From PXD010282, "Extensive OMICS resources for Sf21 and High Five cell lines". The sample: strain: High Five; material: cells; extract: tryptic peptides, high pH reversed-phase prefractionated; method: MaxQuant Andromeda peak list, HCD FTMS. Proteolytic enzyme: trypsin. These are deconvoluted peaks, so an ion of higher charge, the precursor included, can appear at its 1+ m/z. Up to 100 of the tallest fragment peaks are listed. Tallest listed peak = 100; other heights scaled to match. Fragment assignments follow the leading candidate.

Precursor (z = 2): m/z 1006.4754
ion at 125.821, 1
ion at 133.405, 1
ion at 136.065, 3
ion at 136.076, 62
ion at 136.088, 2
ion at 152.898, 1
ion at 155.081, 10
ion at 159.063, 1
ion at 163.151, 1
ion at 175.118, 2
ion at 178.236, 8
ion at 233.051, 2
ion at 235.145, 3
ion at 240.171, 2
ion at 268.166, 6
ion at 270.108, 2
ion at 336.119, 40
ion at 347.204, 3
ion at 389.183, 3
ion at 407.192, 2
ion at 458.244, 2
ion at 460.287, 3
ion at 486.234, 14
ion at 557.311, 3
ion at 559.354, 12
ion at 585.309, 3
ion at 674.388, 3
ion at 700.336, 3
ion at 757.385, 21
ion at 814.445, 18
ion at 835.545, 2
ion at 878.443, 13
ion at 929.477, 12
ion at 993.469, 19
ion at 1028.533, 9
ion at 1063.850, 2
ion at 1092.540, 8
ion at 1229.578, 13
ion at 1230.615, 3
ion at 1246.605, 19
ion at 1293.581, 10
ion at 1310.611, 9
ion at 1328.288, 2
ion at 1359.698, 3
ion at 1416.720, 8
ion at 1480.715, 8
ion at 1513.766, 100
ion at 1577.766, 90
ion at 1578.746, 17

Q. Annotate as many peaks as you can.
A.
  175.118 y1
  347.204 y3
  460.287 y4
  559.354 y5
  674.388 y6
  878.443 y8
  993.469 y9
  1092.540 y10
  1310.611 y11
  1480.715 y13
  1577.766 y14
  336.119 b3
  814.445 y8-CH4SO
  1028.533 y10-CH4SO
  1246.605 y11-CH4SO
  1293.581 y11-NH3
  1359.698 y12-CH4SO
  1416.720 y13-CH4SO
  1513.766 y14-CH4SO
  155.081 int. PG
  268.166 int. PGI
  389.183 int. GIW[+31.9898]
  486.234 int. PGIW[+31.9898]
  585.309 int. PGIW[+31.9898]V
  700.336 int. PGIW[+31.9898]VD
  136.076 immonium Y

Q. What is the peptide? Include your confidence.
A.
1) GDYVPGIW[+31.9898]VDGM[+15.9949]DVLATR - 90%

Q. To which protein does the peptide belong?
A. Pyruvate dehydrogenase E1 component subunit alpha (LOC113499844, A0A7E5W6S4, Trichoplusia ni), residues 250 to 267.

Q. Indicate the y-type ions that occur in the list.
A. y1, y3, y4, y5, y6, y8, y9, y10, y11, y13 and y14.

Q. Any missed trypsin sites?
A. No missed cleavages.

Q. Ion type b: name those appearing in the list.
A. b3.